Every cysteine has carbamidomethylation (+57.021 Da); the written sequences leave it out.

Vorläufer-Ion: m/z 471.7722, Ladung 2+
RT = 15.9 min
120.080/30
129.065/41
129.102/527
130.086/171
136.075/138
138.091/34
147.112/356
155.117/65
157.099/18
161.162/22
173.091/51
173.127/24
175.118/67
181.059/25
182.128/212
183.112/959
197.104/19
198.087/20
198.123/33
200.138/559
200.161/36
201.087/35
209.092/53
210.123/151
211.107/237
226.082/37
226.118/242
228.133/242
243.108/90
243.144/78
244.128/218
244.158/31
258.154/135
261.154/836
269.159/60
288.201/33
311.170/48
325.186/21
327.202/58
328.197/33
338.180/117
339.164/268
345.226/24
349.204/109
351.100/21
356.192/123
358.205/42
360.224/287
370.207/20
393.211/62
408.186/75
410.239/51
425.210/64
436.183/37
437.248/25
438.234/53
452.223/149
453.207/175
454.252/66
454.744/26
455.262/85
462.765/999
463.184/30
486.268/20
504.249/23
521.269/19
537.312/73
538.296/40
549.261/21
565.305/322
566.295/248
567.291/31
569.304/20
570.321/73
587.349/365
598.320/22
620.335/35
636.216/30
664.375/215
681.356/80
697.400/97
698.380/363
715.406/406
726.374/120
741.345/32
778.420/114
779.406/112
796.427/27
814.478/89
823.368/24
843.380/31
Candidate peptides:
#1 QNLVNLNK: 0.55
#2 QNLVNNLK: 0.20
#3 anything else: 0.25
Two adjacent residues could be the other way round.
Precursor neutral mass: 941.530 Da
Annotation (top candidate): 129.102 y1-18; 130.086 y1-17; 147.112 y1; 226.082 b2-17; 243.108 b2; 243.144 y2-18; 244.128 y2-17; 261.154 y2; 327.202 internal-NLV; 328.197 a3; 338.180 b3-18; 339.164 b3-17; 356.192 b3; 437.248 b4-18; 438.234 b4-17; 455.262 b4; 462.765 prec-18^2; 569.304 b5; 570.321 y5-17; 587.349 y5; 664.375 b6-18; 778.420 b7-18; 779.406 b7-17; 796.427 b7; 814.478 y7

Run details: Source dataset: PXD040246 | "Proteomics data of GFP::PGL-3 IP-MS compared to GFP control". Source species: Caenorhabditis elegans. Recorded for this sample: material: embryos; treatment: heat stress (26 °C); extract: GFP-Trap immunoprecipitation. The proteins were cleaved with trypsin. For these measurements the instrument was Orbitrap Exploris 480 and fragmentation was done by HCD.